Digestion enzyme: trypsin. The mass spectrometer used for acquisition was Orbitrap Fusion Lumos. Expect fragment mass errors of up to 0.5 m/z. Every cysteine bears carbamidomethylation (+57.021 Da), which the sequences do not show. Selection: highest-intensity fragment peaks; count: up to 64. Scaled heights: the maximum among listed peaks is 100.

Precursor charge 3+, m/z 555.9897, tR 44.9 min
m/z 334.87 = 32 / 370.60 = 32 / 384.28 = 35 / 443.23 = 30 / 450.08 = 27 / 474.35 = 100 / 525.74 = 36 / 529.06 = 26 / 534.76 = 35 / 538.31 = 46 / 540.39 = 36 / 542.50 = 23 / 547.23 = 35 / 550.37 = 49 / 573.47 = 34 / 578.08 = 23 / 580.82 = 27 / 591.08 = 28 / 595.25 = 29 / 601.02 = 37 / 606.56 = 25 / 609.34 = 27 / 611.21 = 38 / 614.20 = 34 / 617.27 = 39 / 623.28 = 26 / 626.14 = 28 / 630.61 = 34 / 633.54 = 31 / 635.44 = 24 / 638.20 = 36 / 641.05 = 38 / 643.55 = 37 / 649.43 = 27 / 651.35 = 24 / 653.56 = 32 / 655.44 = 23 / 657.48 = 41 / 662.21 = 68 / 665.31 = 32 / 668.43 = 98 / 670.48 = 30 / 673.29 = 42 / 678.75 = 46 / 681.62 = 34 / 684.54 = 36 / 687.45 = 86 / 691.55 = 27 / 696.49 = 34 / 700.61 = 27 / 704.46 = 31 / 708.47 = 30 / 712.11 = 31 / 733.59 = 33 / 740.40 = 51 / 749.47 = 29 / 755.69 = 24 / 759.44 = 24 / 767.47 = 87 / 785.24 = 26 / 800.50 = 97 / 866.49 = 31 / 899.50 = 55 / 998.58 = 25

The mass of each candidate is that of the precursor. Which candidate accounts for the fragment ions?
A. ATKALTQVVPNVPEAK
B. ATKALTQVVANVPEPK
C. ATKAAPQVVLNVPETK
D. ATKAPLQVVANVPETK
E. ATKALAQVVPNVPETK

C, that is, ATKAAPQVVLNVPETK.

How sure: 0.99
Fragment matches:
y4 474.35
y5 573.47
y6 687.45
y7 800.50
y8 899.50
y9 998.58
b5 443.23
b6 540.39
b7 668.43
b7++ 334.87
b8 767.47
b8++ 384.28
b9 866.49
y6-NH3 670.48
b7-NH3 651.35
b8-H2O 749.47
parent-H2O+++ 550.37